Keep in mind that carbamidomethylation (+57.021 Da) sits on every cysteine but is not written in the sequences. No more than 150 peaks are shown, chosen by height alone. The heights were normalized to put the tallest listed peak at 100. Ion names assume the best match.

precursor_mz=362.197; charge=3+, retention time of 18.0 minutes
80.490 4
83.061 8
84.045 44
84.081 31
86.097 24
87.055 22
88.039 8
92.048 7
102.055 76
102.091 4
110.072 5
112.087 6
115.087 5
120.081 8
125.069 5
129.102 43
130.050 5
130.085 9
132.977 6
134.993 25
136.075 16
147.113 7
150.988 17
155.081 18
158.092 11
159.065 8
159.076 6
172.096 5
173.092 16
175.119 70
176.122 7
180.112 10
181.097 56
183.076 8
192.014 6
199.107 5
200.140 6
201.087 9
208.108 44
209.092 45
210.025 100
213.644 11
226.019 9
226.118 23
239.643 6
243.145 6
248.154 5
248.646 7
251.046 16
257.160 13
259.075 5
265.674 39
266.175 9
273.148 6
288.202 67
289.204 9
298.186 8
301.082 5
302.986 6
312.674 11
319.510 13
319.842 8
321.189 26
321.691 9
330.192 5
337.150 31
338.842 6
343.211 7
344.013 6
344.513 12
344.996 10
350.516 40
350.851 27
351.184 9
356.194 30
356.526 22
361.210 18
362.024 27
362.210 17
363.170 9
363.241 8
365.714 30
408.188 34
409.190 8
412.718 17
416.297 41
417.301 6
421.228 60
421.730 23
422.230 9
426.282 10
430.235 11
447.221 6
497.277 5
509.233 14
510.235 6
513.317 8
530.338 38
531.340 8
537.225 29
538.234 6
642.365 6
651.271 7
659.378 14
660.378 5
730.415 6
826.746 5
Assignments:
- 175.12: y(1)
- 288.20: y(2)
- 416.30: y(3)
- 530.34: y(4)
- 265.67: y(4)²⁺
- 659.38: y(5)
- 330.19: y(5)²⁺
- 730.42: y(6)
- 365.71: y(6)²⁺
- 430.24: y(7)²⁺
- 319.51: y(8)³⁺
- 226.12: b(2)
- 158.09: y(1)-NH3
- 200.14: y(3)-NH3²⁺
- 513.32: y(4)-NH3
- 257.16: y(4)-NH3²⁺
- 642.37: y(5)-NH3
- 321.19: y(5)-H2O²⁺
- 421.23: y(7)-H2O²⁺
- 208.11: b(2)-H2O
- 209.09: b(2)-NH3
- 337.15: b(3)-H2O
- 408.19: b(4)-H2O
- 537.23: b(5)-H2O
- 651.27: b(6)-H2O
- 447.22: b(8)-NH3²⁺
- 356.19: parent-H2O³⁺
- 173.09: EA-CO internal
- 183.08: EA-H2O internal
- 201.09: EA internal
- 243.15: NK internal
- 84.05: imm. E-H2O
- 84.08: imm. K-NH3
- 86.10: imm. L/I
- 87.06: imm. N
- 102.06: imm. E
- 112.09: imm. R-NH3
- 176.12: y(1) iso1
- 266.18: y(4)²⁺ iso1
- 289.20: y(2) iso1
- 319.84: y(8)³⁺ iso1
- 321.69: y(5)-H2O²⁺ iso1
- 356.53: parent-H2O³⁺ iso1
- 409.19: b(4)-H2O iso1
- 417.30: y(3) iso1
- 421.73: y(7)-H2O²⁺ iso1
- 422.23: y(7)-H2O²⁺ iso2
- 531.34: y(4) iso1
- 660.38: y(5) iso1
Candidate peptides:
1) QPEAENKIR [99%]
Modifications: none
Formula: C45H77N15O16
Bonds covered: 8 of 8
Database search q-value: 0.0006
Measured neutral mass: 1083.569 Da
Residues the ladder does not order: none

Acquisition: Sample details: organism: bacterioplankton community (unclassified bacteria); material: seawater, 0.2-3 µm filter fraction (free-living bacteria); setting: coastal North Sea, 1 m depth, spring phytoplankton bloom; time: sampling day 7; time of day: 9 pm (late); fraction: gel slice 20. Enzyme: trypsin. Spectra were recorded on Q Exactive using HCD fragmentation.